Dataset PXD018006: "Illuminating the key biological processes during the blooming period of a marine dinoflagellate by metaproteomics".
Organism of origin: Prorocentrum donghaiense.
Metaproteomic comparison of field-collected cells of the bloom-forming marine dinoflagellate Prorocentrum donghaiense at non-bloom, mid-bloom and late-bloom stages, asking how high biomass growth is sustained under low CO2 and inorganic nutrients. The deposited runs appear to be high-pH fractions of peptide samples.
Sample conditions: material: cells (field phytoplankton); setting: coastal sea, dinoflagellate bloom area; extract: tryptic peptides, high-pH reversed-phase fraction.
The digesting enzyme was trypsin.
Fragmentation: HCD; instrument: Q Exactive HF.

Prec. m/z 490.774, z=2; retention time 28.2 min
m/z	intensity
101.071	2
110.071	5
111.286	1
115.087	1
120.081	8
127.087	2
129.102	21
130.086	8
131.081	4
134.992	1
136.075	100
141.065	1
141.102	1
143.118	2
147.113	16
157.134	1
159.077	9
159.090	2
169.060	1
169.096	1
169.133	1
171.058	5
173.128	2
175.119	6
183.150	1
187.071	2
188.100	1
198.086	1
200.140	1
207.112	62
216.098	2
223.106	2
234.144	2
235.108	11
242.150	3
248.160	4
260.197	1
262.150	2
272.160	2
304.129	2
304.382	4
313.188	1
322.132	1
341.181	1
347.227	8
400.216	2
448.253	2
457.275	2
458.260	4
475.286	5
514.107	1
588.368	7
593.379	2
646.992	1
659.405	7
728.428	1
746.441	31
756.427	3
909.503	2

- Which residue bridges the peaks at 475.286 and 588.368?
  The gap is 113.082, which matches leucine or isoleucine (L/I), residue mass 113.084.

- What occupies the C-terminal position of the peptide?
  The residue is lysine (K).

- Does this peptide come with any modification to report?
  No modification to report.

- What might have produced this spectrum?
  #1 AYSALQSLK, 99%

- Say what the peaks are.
  101.071 (Q immonium), 129.102 (y1-H2O+), 130.086 (y1-NH3+), 131.081 (int. SA-CO), 136.075 (Y immonium), 141.065 (int. SA-H2O), 147.113 (y1+), 159.077 (int. SA), 198.086 (int. QS-H2O), 207.112 (a2+), 216.098 (int. QS), 235.108 (b2+), 242.150 (int. LQ), 260.197 (y2+), 272.160 (int. SAL), 304.129 (b3-H2O+), 313.188 (int. ALQ), 347.227 (y3+), 400.216 (int. SALQ), 457.275 (y4-H2O+), 458.260 (y4-NH3+), 475.286 (y4+), 588.368 (y5+), 659.405 (y6+), 728.428 (y7-H2O+), 746.441 (y7+), 909.503 (y8+)

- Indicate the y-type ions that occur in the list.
  y1, y2, y3, y4, y5, y6, y7 and y8.